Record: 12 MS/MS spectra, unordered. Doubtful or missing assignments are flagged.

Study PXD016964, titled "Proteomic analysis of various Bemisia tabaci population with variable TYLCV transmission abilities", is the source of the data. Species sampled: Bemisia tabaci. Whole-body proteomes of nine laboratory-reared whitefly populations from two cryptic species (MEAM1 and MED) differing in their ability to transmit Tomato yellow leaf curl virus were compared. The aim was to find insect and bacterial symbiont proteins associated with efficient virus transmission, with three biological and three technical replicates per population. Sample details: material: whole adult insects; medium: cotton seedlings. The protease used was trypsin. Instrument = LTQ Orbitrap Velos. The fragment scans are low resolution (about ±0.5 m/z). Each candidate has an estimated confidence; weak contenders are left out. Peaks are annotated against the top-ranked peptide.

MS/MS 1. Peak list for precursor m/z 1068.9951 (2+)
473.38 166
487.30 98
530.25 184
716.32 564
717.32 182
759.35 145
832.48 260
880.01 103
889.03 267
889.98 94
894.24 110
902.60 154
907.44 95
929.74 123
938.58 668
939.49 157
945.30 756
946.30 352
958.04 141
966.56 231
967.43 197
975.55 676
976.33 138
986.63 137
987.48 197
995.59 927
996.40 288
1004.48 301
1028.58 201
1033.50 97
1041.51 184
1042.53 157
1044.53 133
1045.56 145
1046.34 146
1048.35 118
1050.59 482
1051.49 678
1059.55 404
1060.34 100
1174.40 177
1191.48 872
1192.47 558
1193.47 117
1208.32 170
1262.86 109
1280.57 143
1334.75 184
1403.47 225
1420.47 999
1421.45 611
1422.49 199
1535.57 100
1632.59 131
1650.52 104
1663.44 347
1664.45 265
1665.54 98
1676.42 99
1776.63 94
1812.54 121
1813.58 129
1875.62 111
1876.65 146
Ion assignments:
y8 987.48
y9 1044.53
y10 1191.48
y13 1420.47
y14 1535.57
y16 1812.54
y17²⁺ 975.55
b4 487.30
b6 716.32
b9 945.30
b15 1663.44
b15²⁺ 832.48
b16 1776.63
b16²⁺ 889.03
b17 1875.62
b17²⁺ 938.58
b18²⁺ 995.59
y15-NH3 1632.59
y4 or b9²⁺ 473.38
precursor-H2O²⁺ 1059.55
b9 13C 946.30
y10 13C 1192.47
y13 13C 1421.45
b15 13C 1664.45
y16 13C 1813.58
b17 13C 1876.65
Putative IDs: {"SVHYNDGGDFGNREDLVNK picked at isotope +1": "99%"}
Mods: none
Observed mass: 2135.976 Da (M+1 peak)

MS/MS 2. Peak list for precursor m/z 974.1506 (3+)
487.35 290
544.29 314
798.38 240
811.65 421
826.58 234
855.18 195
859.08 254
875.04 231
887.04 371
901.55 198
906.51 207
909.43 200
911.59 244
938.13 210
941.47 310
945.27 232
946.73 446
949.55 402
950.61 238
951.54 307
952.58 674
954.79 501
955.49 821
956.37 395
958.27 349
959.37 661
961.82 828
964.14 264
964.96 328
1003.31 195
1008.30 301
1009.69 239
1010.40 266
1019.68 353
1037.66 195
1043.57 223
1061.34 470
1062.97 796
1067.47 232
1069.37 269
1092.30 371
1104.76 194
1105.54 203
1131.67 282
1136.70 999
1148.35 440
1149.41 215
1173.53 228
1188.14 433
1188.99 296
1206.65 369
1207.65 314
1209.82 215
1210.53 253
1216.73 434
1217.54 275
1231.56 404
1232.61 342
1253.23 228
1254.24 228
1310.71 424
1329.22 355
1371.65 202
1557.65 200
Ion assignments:
y5 487.35
y6 544.29
y9 951.54
y10 1008.30
y12 1210.53
b16²⁺ 811.65
b17²⁺ 855.18
b22²⁺ 1131.67
b23²⁺ 1188.14
b24²⁺ 1216.73
b27²⁺ 1329.22
Putative IDs: {"WPLWPATQTGGGGAQLSTTGFM[Oxidation]LGPGASR picked at isotope +2": "60%"}
Observed mass: 2919.430 Da (M+2 peak)

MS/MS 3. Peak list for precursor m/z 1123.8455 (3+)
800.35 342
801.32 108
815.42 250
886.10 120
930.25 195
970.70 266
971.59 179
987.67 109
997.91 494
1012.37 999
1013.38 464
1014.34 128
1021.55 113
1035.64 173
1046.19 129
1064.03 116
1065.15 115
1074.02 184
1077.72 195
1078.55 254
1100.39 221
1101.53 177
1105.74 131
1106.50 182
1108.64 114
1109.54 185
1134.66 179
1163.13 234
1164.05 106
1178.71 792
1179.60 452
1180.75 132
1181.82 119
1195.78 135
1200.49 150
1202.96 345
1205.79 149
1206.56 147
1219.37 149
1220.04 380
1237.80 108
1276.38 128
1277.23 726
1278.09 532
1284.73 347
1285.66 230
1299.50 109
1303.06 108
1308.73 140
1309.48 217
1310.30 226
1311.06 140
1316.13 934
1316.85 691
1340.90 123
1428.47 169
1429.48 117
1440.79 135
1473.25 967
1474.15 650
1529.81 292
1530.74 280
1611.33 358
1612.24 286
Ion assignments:
y19²⁺ 1100.39
b7 800.35
b9 1012.37
b12 1299.50
b13 1428.47
b16²⁺ 886.10
b19²⁺ 1021.55
b21²⁺ 1134.66
b22²⁺ 1163.13
b23²⁺ 1220.04
b24²⁺ 1277.23
b7 13C 801.32
b9 13C 1013.38
b13 13C 1429.48
Putative IDs: {"GREEQAEPDGTEEGERVATLLGIDC[Trioxidation]QDLYK": "85%"}
Mods: trioxidation on C25
Error: -5.0 ppm
Observed mass: 3368.515 Da

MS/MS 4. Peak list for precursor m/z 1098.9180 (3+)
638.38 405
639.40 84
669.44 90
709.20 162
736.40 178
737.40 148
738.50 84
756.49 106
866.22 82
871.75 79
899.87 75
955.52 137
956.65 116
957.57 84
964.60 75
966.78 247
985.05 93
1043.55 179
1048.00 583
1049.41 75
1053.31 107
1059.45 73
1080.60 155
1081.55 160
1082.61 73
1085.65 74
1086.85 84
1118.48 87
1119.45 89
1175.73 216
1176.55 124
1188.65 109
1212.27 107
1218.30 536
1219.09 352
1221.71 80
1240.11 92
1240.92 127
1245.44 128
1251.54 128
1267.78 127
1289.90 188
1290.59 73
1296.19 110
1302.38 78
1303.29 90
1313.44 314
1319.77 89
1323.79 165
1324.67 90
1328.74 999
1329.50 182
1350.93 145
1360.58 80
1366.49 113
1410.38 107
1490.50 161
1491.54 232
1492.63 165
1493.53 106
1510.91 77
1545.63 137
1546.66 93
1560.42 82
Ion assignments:
y6 638.38
y11 1188.65
y14 1545.63
y18²⁺ 964.60
b12 1366.49
b24²⁺ 1328.74
b24-H2O²⁺ 1319.77
b29²⁺ or y28-H2O²⁺ 1560.42
y6 13C 639.40
y14 13C 1546.66
Putative IDs: {"GVVSNFQYKDVEPITAPIFSYSNVPGPLVR picked at isotope +1": "50%"}
Observed mass: 3293.732 Da (M+1 peak)

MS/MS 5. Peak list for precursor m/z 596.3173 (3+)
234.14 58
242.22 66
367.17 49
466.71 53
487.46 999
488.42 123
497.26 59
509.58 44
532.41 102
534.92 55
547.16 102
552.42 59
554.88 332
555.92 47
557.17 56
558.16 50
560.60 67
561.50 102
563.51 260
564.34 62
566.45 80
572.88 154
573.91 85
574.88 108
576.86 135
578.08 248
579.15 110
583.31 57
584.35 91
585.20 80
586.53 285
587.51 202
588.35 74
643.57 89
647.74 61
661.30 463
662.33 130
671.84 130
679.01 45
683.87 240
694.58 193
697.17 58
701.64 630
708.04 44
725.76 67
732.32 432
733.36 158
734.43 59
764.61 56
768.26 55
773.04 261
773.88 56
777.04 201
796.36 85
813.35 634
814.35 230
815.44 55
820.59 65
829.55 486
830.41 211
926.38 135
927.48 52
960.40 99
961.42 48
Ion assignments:
y2 234.14
y6 661.30
y7 732.32
y9²⁺ 487.46
y14²⁺ 773.04
y15²⁺ 829.55
b2 242.22
b7 813.35
b8 926.38
b10²⁺ 563.51
b14²⁺ 777.04
b5-H2O 583.31
b7-NH3 796.36
b5-NH3 or y11-H2O²⁺ 584.35
y6 13C 662.33
y7 13C 733.36
b7 13C 814.35
b8 13C 927.48
Putative IDs: {"KLEETPDLKAPSNESK picked at isotope +1": "99%"}
Mods: none
Observed mass: 1785.930 Da (M+1 peak)

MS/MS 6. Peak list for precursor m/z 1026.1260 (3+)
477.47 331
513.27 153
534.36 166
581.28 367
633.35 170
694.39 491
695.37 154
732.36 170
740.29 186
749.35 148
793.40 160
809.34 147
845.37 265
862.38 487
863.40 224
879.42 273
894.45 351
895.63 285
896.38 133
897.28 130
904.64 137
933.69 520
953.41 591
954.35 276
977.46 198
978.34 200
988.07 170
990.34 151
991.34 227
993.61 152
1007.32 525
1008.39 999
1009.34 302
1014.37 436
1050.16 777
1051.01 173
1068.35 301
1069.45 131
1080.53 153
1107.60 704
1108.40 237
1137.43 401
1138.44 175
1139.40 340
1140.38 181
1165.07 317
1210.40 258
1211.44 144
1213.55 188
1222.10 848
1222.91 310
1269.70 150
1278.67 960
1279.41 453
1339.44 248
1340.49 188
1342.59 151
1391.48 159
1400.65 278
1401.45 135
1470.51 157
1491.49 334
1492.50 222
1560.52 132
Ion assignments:
y4 534.36
y6 809.34
y7 896.38
y8 953.41
y8²⁺ 477.47
y9 1068.35
y10 1139.40
y11 1210.40
y12 1339.44
y16²⁺ 904.64
y17²⁺ 978.34
y19²⁺ 1050.16
y20²⁺ 1107.60
y21²⁺ 1165.07
y22²⁺ 1222.10
y23²⁺ 1278.67
y24²⁺ 1342.59
y26³⁺ 988.07
b5 633.35
b7 862.38
b8 977.46
b25²⁺ 1400.65
y7-NH3 879.42
y23-H2O²⁺ 1269.70
b16²⁺ or y25³⁺ 933.69
b7 13C 863.40
y8 13C 954.35
y9 13C 1069.45
y10 13C 1140.38
y11 13C 1211.44
y12 13C 1340.49
Putative IDs: {"NYNKLNDDGSFTFGYEAADGSFKEETR picked at isotope +1": "95%"}
Mods: none
Observed mass: 3075.356 Da (M+1 peak)

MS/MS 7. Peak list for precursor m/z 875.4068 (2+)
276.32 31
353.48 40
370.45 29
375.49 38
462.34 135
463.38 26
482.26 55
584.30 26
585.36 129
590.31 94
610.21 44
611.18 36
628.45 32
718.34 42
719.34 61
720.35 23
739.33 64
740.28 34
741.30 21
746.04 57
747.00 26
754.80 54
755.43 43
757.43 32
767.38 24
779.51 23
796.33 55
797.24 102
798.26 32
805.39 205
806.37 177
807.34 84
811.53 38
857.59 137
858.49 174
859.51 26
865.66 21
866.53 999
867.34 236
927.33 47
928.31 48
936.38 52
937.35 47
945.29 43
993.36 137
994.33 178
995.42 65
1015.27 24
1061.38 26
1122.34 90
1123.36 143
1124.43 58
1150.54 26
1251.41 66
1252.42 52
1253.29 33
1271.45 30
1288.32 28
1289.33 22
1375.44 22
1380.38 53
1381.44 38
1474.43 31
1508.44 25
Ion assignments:
y4 462.34
y5 590.31
y6 718.34
y7 805.39
y8 936.38
y9 993.36
y10 1122.34
y11 1251.41
y12 1380.38
y13 1508.44
y13²⁺ 754.80
b8 945.29
b11 1288.32
b12 1375.44
b13 1474.43
b4-NH3 482.26
b5-H2O 610.21
b6-H2O 739.33
b7-H2O 796.33
b7-NH3 797.24
b8-H2O 927.33
b8-NH3 928.31
b9-NH3 1015.27
b11-NH3 1271.45
precursor-H2O²⁺ 866.53
y4 13C 463.38
b7-NH3 13C 798.26
y11 13C 1252.42
b11 13C 1289.33
y12 13C 1381.44
Putative IDs: {"QLQEQ[Deamidated]EGMSQQSVTR": "98%"}
Mods: deamidation on Q5
Error: -0.5 ppm
Observed mass: 1748.799 Da

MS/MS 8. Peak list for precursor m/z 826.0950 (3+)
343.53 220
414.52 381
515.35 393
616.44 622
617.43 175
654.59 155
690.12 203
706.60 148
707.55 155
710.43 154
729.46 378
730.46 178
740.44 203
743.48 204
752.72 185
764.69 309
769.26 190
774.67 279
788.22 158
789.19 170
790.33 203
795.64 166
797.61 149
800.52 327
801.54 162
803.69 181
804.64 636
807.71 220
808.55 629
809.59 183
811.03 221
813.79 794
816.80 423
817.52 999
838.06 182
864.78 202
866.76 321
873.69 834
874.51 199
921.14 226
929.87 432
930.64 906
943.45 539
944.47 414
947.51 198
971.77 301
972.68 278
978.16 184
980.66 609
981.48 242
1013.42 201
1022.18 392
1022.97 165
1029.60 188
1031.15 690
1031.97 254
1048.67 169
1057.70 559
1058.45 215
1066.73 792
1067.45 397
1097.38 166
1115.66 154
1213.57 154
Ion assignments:
y5 515.35
y6 616.44
y7 729.46
y8 800.52
y9 947.51
y17²⁺ 866.76
y20²⁺ 1029.60
b6 743.48
b13²⁺ 690.12
b14²⁺ 764.69
b15²⁺ 838.06
b16²⁺ 873.69
b17²⁺ 929.87
b18²⁺ 980.66
b19²⁺ 1031.15
b20²⁺ 1066.73
b17-H2O²⁺ 921.14
b19-H2O²⁺ 1022.18
b20-H2O²⁺ 1057.70
y6 13C 617.43
y7 13C 730.46
y8 13C 801.54
Putative IDs: {"IFRPQTPPSGSPLC[Methylthio]FALTTAPAR picked at isotope +2": "98%"}
Mods: methylthio (MMTS) blocking on C14
Observed mass: 2475.263 Da (M+2 peak)

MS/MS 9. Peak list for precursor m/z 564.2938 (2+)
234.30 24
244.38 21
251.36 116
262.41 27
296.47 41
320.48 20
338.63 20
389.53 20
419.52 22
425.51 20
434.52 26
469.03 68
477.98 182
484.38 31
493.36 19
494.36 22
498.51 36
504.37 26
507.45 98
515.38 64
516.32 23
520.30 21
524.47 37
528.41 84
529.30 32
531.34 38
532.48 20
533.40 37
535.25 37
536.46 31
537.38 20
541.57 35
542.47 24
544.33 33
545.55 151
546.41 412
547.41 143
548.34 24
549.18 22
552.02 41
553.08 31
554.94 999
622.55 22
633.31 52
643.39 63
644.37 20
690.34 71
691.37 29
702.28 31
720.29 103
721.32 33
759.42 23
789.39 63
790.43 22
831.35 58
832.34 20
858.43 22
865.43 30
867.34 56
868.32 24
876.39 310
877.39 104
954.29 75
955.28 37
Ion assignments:
y4 504.37
y5 633.31
y6 690.34
y7 789.39
y8 876.39
y9²⁺ 507.45
b5 494.36
b8 865.43
y8-H2O 858.43
precursor-H2O²⁺ 554.94
y6 13C 691.37
y7 13C 790.43
y8 13C 877.39
Putative IDs: {"LHSVGELESR picked at isotope +1": "99%"}
Mods: none
Observed mass: 1126.573 Da (M+1 peak)

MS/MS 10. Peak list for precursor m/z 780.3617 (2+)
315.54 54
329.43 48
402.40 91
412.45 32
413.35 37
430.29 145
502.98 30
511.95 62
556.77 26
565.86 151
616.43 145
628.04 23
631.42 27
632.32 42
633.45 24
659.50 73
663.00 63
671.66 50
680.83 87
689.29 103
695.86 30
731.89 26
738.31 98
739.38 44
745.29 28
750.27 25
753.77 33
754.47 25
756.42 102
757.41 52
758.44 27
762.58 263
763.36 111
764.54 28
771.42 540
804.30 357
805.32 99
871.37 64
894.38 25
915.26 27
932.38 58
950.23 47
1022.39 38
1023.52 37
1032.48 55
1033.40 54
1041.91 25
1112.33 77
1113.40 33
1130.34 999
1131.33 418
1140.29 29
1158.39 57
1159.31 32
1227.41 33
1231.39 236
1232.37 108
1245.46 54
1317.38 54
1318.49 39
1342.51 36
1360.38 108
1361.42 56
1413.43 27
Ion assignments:
y6 632.32
y7 689.29
y8 804.30
y9 932.38
y11 1130.34
y11²⁺ 565.86
y12 1231.39
y12²⁺ 616.43
y13 1360.38
y13²⁺ 680.83
b4 430.29
b6 628.04
b7 756.42
b8 871.37
b11 1158.39
b12 1245.46
b14 1413.43
y9-NH3 915.26
y11-H2O 1112.33
b7-H2O 738.31
b11-H2O 1140.29
b12-H2O 1227.41
y4 or y8²⁺ 402.40
precursor-H2O²⁺ 771.42
b7 13C 757.41
y8 13C 805.32
y11 13C 1131.33
b11 13C 1159.31
y12 13C 1232.37
y13 13C 1361.42
Putative IDs: {"AQETPTQN[Deamidated]GTESPAK": "99%"}
Mods: deamidation on N8
Error: -1.4 ppm
Observed mass: 1558.709 Da

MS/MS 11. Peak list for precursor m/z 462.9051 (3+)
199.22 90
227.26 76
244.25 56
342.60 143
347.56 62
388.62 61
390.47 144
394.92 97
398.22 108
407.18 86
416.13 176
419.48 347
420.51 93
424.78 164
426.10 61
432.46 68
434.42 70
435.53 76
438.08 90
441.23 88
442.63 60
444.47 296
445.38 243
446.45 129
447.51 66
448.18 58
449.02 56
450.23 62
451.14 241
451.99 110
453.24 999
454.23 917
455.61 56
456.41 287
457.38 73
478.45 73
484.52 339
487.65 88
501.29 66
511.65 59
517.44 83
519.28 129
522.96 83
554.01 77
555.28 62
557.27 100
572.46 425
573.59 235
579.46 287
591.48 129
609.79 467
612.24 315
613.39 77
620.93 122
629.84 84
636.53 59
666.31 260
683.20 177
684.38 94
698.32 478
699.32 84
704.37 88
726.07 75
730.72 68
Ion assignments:
y5 555.28
y6 612.24
y7 683.20
y10²⁺ 522.96
y11²⁺ 572.46
y12²⁺ 636.53
y12³⁺ 424.78
b2 244.25
b5 557.27
b6 704.37
b12²⁺ 620.93
b4-NH3 441.23
y6 13C 613.39
y7 13C 684.38
Putative IDs: {"N[Deamidated]KVDVFAGAHAEK": "95%"}
Mods: deamidation on N1
Error: -0.3 ppm
Observed mass: 1385.693 Da

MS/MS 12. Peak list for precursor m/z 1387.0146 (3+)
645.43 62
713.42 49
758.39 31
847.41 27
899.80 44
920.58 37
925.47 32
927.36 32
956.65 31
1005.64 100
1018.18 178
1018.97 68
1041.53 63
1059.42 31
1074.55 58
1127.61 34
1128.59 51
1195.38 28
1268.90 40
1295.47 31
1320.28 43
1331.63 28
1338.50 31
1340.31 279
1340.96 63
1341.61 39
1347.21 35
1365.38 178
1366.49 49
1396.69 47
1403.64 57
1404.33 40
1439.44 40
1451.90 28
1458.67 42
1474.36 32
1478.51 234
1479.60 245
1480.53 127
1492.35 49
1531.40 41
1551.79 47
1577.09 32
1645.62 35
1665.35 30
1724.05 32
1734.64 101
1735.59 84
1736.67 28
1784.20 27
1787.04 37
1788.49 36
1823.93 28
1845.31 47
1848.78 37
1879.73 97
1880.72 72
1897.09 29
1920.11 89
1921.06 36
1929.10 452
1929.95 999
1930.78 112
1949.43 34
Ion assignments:
y7 713.42
y9 925.47
y11 1127.61
y13 1403.64
y19²⁺ 1018.18
y20²⁺ 1074.55
y25²⁺ 1340.31
y26²⁺ 1396.69
b9 1195.38
b11 1365.38
b12 1478.51
b17²⁺ 1005.64
b34²⁺ 1929.10
y16-H2O 1734.64
b14-NH3 1645.62
b16-NH3 or b33²⁺ 1879.73
b11 13C 1366.49
b12 13C 1479.60
y16-H2O 13C 1735.59
Putative IDs: {"FLYENHEDFAVLPSYAIIPGQMAFFESDLVQNAVPGK picked at isotope +2": "50%", "FLYEN[Deamidated]HEDFAVLPSYAIIPGQMAFFESDLVQNAVPGK picked at isotope +1": "40%"}
Observed mass: 4158.022 Da (M+2 peak)